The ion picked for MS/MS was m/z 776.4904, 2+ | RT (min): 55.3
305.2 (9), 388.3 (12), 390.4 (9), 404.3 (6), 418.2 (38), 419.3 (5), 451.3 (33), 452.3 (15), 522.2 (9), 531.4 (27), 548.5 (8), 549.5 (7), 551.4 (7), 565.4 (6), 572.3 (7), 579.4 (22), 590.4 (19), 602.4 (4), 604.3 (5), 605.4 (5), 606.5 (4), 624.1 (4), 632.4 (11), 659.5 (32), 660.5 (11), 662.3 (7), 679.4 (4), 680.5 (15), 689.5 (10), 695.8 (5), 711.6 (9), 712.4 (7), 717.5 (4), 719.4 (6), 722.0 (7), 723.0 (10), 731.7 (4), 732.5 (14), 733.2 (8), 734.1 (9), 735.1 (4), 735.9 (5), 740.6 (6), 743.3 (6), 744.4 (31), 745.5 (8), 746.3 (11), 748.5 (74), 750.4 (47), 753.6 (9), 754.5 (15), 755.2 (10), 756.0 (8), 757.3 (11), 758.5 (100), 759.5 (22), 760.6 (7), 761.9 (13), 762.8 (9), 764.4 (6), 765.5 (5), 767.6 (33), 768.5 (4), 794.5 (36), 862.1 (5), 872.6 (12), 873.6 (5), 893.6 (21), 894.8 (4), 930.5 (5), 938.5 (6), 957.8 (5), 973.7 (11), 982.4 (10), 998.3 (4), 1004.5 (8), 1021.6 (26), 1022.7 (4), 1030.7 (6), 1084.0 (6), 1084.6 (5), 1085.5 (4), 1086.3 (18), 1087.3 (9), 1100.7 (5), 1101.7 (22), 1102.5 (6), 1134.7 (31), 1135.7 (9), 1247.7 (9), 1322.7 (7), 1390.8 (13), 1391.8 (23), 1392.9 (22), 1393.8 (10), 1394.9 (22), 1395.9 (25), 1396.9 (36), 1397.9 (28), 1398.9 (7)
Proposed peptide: [TMTpro]-LLQVNTGAK[TMTpro]
Estimated confidence: 99%
Calculated mass: 1550.9641 Da; Mass error: +1.4 ppm; Share of listed intensity explained: 42%; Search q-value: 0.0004; Taxon: Homo sapiens
Fragment annotation: 758.5 (b4), 418.2 (b1), 794.5 (y5), 451.3 (y1), 767.6 (parent-H2O^2), 659.5 (b3), 1134.7 (y8), 531.4 (b2), 1021.6 (y7), 1101.7 (b8), 759.5 (b4 13C), 579.4 (y3), 893.6 (y6), 680.5 (y4), 872.6 (b5), 660.5 (b3 13C), 973.7 (b6), 1135.7 (y8 13C), 390.4 (a1), 1004.5 (y7-NH3), 662.3 (y4-H2O), 740.6 (b4-H2O), 1030.7 (b7), 1102.5 (b8 13C), 873.6 (b5 13C), 1084.6 (b8-NH3), 419.3 (b1 13C), 1022.7 (y7 13C), 1085.5 (b8-NH3 13C)

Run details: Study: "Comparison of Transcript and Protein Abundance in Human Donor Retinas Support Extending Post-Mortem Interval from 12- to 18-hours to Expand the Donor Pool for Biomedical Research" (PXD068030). Sample: Homo sapiens. Sample details: material: retina (macular punch inferior to fovea); mixed in multiplex: post-mortem interval 12 h and 18 h, 7 donors; fraction: high pH fraction 34% acetonitrile. The peptides come from proteins digested with trypsin. Measured on Orbitrap Eclipse (CID). Fragment m/z values are accurate only to about 0.5.